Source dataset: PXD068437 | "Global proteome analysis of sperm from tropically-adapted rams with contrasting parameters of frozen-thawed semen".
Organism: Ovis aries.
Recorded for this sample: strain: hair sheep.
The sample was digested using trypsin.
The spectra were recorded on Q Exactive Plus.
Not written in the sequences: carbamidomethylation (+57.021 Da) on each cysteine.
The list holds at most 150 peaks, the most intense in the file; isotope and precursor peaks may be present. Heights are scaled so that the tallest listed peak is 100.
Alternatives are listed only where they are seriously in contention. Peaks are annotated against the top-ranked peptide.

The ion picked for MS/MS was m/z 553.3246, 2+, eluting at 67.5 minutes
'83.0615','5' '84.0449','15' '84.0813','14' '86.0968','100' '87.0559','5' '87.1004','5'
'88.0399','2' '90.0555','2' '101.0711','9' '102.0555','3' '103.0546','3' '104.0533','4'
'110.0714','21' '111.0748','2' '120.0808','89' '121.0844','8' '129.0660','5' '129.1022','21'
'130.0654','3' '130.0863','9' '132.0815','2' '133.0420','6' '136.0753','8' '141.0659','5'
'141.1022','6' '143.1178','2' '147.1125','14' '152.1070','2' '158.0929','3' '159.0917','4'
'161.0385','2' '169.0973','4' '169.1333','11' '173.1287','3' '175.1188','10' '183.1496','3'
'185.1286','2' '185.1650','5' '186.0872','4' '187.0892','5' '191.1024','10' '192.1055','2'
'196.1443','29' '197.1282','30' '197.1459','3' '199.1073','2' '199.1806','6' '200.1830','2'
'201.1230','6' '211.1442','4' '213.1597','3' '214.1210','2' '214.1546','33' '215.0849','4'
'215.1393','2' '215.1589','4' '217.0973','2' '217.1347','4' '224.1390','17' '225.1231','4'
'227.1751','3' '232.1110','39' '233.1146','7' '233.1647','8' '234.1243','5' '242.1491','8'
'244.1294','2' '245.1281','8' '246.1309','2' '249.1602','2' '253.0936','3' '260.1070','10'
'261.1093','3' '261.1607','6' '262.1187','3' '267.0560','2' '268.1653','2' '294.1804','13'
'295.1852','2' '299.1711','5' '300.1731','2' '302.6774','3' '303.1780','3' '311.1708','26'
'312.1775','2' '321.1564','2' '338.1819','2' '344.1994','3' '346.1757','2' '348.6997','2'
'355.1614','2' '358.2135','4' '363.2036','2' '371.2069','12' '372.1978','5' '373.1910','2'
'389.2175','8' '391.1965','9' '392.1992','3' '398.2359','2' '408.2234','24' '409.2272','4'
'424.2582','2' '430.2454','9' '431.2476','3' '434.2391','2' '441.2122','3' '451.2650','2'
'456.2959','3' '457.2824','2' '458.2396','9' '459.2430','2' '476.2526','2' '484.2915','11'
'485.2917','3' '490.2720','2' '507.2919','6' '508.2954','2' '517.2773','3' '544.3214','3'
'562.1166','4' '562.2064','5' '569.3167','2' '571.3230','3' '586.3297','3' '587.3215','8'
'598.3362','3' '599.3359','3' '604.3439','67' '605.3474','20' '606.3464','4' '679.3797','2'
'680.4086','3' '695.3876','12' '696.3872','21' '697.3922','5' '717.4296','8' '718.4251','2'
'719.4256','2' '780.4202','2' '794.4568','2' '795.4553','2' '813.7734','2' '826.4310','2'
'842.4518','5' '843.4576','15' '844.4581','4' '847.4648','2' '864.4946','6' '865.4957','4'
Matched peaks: imm(L/I) = 86.0968 | imm(F) = 120.0808 | y5 = 604.3439 | a2 = 214.1546 | internal-PV = 197.1282 | internal-PVN = 311.1708 | y3 = 408.2234 | y1-H2O = 129.1022 | y5 13C = 605.3474 | b2-H2O = 224.1390 | imm(Q-NH3) = 84.0449 | y1 = 147.1125 | imm(K-NH3) = 84.0813 | y2 = 294.1804 | b3-H2O = 371.2069 | internal-PV-CO = 169.1333 | b4-H2O = 484.2915 | internal-PVNF = 458.2396 | a1 = 101.0711 | y1-NH3 = 130.0863 | y3-NH3 = 391.1965 | internal-LF-CO = 233.1647 | y6 = 717.4296 | b3 = 389.2175 | b2 = 242.1491 | y5-NH3 = 587.3215 | imm(F) 13C = 121.0844 | y7 = 864.4946 | y4 = 507.2919 | internal-LF = 261.1607 | internal-NF-CO = 234.1243 | imm(L/I) 13C = 87.1004 | imm(N) = 87.0559 | y3 13C = 409.2272 | b2-NH3 = 225.1231 | y7 13C = 865.4957 | internal-FLP = 358.2135 | internal-LP = 211.1442 | y5 13C2 = 606.3464 | a2 13C = 215.1589 | internal-LP-CO = 183.1496 | y3-NH3 13C = 392.1992 | y5++ = 302.6774 | internal-NF = 262.1187 | b6-H2O = 680.4086 | prec-H2O++ = 544.3214 | y5++ 13C = 303.1780 | b4-H2O 13C = 485.2917 | b7-H2O = 794.4568 | internal-PVN 13C = 312.1775 | internal-PVNF 13C = 459.2430 | y4 13C = 508.2954 | y7-NH3 = 847.4648 | internal-FLPV = 457.2824 | b7-H2O 13C = 795.4553 | y2 13C = 295.1852
Leading candidate: QLFLPVNFK - firm
PTMs: none | Formula: C55H84N12O12 | Calculated monoisotopic mass: 1104.6332 Da | Share of listed intensity explained: 62% | Cleavages seen: 7 of 8 | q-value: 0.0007 | Termini: one end was not made by the enzyme | Residues the ladder does not order: Q1-L2